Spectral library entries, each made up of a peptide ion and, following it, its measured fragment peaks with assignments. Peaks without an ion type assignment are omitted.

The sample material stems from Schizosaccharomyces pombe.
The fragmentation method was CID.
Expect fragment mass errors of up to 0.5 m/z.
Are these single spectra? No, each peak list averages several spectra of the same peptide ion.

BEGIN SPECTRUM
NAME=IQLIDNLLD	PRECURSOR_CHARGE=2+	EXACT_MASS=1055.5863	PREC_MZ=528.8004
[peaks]
<mz>247.30</mz><i>8</i> "y2", <mz>355.40</mz><i>12</i> "b3", <mz>456.30</mz><i>13</i> "y4-18", <mz>468.30</mz><i>45</i> "b4", <mz>469.40</mz><i>7</i> "b4 isotope",
<mz>474.30</mz><i>7</i> "y4", <mz>571.20</mz><i>23</i> "y5-18", <mz>583.40</mz><i>17</i> "b5", <mz>584.40</mz><i>6</i> "b5 isotope", <mz>589.30</mz><i>31</i> "y5",
<mz>697.50</mz><i>17</i> "b6", <mz>702.50</mz><i>7</i> "y6", <mz>793.50</mz><i>14</i> "b7-17", <mz>810.50</mz><i>100</i> "b7", <mz>811.50</mz><i>20</i> "b7 isotope",
<mz>906.50</mz><i>10</i> "b8-17", <mz>923.50</mz><i>43</i> "b8", <mz>924.60</mz><i>15</i> "b8 isotope"
END SPECTRUM
P(correct): 99%